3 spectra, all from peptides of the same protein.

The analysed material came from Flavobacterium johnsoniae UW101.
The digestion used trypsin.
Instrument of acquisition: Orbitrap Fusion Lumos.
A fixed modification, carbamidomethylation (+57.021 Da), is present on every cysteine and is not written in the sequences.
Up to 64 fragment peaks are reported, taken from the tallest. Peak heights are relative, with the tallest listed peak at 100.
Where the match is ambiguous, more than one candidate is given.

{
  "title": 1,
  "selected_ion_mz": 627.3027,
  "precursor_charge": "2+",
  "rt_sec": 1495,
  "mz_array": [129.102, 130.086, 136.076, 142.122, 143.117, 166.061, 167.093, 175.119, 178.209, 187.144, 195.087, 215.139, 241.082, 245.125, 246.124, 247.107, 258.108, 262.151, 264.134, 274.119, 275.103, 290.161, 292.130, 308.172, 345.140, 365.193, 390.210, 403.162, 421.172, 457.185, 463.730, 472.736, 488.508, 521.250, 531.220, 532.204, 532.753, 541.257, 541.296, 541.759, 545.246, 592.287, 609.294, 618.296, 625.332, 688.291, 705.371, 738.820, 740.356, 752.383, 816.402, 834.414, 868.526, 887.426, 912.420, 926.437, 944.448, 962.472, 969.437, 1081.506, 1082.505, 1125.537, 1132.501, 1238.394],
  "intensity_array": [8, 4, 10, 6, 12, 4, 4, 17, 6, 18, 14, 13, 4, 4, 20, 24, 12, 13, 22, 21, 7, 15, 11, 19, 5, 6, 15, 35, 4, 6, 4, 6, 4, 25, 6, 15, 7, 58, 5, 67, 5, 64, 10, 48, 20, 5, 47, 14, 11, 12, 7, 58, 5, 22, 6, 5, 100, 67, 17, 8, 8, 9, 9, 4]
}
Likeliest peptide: QYQELAMQSR (99%)
Fragment ions: Y immonium at 136.08; y1 at 175.12; y2-NH3 at 245.13; int QE at 258.11; y2 at 262.15; a2 at 264.13; b2-H2O at 274.12; b2-NH3 at 275.10; b2 at 292.13; y3 at 390.21; b3-NH3 at 403.16; int YQE at 421.17; y8-H2O^2 at 472.74; y4 at 521.25; b4-H2O at 531.22; b4-NH3 at 532.20; y5 at 592.29; p-H2O^2 at 618.30; y6 at 705.37; y7-H2O at 816.40; y7 at 834.41; y8 at 962.47; y9 at 1125.54
Probably mixed in: AVHGFDTYVSR, 2+, precursor 626.31. Ions: b3 at 308.17; b4 at 365.19; y5 at 625.33; y6 at 740.36; y7 at 887.43; y8 at 944.45; y9 at 1081.51

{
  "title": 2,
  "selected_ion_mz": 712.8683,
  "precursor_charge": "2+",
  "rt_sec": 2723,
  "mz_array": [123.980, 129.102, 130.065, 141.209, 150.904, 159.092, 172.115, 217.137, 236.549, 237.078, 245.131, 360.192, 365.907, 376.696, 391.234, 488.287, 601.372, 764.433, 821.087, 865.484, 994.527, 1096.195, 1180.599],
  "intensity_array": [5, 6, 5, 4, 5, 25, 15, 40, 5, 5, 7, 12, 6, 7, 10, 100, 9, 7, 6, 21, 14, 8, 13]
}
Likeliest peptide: MLWETYLPPFK (99%)
Fragment ions: y1-H2O at 129.10; W immonium at 159.09; a2 at 217.14; b2 at 245.13; y3 at 391.23; y4 at 488.29; y5 at 601.37; y6 at 764.43; y7 at 865.48; y8 at 994.53; y9 at 1180.60

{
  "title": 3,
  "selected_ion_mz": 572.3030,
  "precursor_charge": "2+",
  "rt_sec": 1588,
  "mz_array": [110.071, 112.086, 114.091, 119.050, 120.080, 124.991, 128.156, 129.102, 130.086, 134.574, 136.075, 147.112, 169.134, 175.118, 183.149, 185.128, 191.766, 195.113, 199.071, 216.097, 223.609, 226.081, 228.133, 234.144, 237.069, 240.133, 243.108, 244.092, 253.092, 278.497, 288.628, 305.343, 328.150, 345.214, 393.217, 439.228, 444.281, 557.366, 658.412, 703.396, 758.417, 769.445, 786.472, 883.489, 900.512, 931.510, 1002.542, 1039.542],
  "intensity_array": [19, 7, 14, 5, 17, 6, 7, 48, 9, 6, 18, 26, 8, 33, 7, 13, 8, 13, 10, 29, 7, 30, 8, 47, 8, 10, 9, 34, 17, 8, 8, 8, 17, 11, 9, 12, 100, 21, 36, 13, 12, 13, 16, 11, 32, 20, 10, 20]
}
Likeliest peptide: NENQTLPISK (99%)
Fragment ions: y1-H2O at 129.10; y1-NH3 at 130.09; y1 at 147.11; a2 at 216.10; b2-H2O at 226.08; y2 at 234.14; int NQ at 243.11; b2 at 244.09; y4 at 444.28; y5 at 557.37; y6 at 658.41; y7-NH3 at 769.45; y7 at 786.47; y8-NH3 at 883.49; y8 at 900.51

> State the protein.
Periplasmic beta-glucosidase (Fjoh_1567, A5FJM5).

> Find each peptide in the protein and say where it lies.
QYQELAMQSR (85-94), MLWETYLPPFK (224-234), NENQTLPISK (390-399).

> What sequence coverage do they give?
31 of 743 residues covered (4%).